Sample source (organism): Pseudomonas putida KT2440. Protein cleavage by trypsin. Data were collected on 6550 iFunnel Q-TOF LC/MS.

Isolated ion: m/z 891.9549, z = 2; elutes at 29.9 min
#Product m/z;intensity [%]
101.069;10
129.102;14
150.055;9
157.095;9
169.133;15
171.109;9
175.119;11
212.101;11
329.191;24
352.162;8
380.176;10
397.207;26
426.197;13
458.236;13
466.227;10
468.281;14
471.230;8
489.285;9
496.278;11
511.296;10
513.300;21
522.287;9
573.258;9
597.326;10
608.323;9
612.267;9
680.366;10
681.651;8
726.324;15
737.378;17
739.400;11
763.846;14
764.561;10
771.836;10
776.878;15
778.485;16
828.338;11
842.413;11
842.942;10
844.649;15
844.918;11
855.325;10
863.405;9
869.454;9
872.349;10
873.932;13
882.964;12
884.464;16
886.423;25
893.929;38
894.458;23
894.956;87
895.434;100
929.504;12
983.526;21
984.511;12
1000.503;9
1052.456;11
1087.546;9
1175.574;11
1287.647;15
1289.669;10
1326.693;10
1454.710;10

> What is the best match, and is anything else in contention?
VPAEVLSSLNSIDEPGR [99%]

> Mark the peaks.
m/z 169.133: a2
m/z 175.119: y1
m/z 329.191: y3
m/z 397.207: b4
m/z 458.236: y4
m/z 468.281: a5
m/z 496.278: b5
m/z 573.258: y5
m/z 882.964: precursor-H2O^2
m/z 1000.503: y9
m/z 1087.546: y10
m/z 1287.647: y12
m/z 1454.710: b14